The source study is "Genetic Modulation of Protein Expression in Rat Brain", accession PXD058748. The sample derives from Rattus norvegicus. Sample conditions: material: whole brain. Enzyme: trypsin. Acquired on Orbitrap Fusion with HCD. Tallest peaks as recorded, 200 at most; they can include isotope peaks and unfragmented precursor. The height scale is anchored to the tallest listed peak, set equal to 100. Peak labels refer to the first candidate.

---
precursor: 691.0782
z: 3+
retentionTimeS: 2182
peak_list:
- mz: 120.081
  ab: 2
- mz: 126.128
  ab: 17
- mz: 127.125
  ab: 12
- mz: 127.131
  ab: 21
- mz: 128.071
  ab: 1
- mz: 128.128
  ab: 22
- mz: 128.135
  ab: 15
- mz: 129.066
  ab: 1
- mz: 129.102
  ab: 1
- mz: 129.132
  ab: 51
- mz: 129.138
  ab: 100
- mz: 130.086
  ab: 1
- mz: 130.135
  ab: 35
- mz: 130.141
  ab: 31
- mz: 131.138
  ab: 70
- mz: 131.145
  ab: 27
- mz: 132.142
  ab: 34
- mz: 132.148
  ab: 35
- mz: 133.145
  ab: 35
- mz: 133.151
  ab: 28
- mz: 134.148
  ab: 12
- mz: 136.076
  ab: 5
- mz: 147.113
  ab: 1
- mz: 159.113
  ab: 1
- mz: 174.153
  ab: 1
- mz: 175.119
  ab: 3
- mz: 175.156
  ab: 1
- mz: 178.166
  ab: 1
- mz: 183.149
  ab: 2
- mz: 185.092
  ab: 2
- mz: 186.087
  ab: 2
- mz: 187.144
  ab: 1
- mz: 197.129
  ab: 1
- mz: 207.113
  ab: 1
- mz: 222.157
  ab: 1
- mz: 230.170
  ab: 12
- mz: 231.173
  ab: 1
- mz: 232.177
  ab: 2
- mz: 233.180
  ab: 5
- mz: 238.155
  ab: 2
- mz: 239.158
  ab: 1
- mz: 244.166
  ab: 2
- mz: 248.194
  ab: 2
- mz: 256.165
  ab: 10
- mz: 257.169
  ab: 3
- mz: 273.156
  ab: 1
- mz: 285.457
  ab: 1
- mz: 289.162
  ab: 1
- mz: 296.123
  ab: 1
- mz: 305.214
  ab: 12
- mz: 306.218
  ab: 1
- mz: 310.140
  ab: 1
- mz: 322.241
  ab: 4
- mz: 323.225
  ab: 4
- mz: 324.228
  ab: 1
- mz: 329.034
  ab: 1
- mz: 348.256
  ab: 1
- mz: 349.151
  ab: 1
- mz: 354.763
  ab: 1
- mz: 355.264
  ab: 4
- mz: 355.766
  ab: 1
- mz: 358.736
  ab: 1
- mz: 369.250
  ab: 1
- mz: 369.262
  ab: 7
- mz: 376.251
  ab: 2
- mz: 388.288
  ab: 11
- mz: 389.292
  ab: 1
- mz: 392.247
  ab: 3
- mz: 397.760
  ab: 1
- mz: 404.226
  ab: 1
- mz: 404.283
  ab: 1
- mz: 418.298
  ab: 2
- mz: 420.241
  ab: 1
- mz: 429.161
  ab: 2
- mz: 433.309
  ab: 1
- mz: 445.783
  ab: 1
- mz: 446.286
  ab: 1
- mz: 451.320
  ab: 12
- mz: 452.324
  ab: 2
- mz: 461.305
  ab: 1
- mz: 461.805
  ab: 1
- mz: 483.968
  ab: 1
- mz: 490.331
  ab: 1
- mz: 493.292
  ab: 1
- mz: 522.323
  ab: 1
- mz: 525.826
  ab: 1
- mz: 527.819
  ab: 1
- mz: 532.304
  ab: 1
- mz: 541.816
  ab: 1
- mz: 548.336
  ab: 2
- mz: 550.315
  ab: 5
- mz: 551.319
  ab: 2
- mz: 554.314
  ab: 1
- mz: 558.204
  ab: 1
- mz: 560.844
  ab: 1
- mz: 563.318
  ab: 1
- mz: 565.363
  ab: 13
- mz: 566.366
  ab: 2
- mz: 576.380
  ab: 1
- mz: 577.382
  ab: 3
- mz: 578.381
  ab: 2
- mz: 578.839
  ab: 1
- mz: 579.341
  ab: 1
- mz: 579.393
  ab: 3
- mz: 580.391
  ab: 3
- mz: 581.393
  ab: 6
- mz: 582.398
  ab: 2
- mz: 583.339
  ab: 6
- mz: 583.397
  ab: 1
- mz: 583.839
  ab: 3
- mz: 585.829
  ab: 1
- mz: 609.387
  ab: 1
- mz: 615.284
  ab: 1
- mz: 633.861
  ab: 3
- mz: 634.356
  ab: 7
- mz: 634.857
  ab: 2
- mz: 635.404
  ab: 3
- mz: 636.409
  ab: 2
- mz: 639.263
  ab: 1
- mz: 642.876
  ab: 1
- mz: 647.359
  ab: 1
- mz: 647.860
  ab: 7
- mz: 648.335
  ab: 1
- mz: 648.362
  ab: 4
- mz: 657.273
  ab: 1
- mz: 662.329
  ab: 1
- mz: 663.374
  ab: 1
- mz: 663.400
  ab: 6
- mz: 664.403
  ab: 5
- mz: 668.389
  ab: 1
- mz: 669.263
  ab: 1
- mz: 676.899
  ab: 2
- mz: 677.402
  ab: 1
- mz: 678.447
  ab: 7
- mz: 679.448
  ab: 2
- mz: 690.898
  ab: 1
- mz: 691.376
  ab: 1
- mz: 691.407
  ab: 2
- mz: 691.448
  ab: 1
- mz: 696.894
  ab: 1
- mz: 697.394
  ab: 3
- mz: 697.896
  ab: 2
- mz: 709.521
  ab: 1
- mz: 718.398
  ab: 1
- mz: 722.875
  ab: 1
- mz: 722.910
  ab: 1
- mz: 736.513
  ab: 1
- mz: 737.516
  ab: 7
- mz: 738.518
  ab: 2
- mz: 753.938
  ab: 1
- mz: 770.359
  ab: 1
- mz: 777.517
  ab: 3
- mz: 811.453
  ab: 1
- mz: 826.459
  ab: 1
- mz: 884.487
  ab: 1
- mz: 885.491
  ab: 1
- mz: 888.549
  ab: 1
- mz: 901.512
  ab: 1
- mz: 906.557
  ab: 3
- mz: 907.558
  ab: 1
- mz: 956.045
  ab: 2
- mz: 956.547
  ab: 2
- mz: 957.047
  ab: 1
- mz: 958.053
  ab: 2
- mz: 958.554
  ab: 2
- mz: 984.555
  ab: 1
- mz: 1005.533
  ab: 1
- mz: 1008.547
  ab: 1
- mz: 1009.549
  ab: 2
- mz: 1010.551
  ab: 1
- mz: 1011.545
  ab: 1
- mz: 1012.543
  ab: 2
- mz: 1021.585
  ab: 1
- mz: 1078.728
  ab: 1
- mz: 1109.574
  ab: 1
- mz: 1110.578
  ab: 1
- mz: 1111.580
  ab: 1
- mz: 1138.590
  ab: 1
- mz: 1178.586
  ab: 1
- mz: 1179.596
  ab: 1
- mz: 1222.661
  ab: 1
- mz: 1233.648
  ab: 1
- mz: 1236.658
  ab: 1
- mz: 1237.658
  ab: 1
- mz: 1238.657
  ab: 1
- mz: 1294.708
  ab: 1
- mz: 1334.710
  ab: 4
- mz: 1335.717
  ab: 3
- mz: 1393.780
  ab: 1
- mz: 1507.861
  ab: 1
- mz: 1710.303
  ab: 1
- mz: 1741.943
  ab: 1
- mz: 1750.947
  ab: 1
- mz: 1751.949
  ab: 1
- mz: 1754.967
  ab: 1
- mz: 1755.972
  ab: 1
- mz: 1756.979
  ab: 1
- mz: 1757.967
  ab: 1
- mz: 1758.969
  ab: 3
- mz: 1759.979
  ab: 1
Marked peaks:
451.32,y1+
565.36,y2+
678.45,y3+
777.52,y4+
906.56,y5+
1021.59,y6+
1237.66,y8+
1334.71,y9+
737.52,b1+
369.26,b1++
461.31,b3++
525.83,b4++
583.34,b5++
1294.71,b6+
647.86,b6++
1393.78,b7+
697.39,b7++
753.94,b8++
433.31,y1-H2O+
548.34,y2-NH3+
888.55,y5-H2O+
709.52,a1+
429.16,PSED internal
558.20,PSEDE internal
657.27,PSEDEV internal
305.21,cleaved tag
126.13,tag reporter
127.13,tag reporter
127.13,tag reporter
128.13,tag reporter
128.14,tag reporter
129.13,tag reporter
129.14,tag reporter
130.14,tag reporter
130.14,tag reporter
131.14,tag reporter
131.15,tag reporter
132.14,tag reporter
132.15,tag reporter
133.15,tag reporter
133.15,tag reporter
134.15,tag reporter
306.22,cleaved tag 13C
452.32,y1+ 13C
461.81,b3++ 13C
566.37,y2+ 13C
583.84,b5++ 13C
648.36,b6++ 13C
679.45,y3+ 13C
697.90,b7++ 13C
738.52,b1+ 13C
907.56,y5+ 13C
1238.66,y8+ 13C
1335.72,y9+ 13C
Proposed sequence: [TMTpro]-K[TMTpro]PSEDEVLNK[TMTpro] 0.99
Monoisotopic mass: 2070.2143 Da; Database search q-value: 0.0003; Protein: EH domain binding protein 1 (Ehbp1, A0A8I5ZKB4); Location: 995-1004; Species: Rattus norvegicus; Stretches of unproven order: none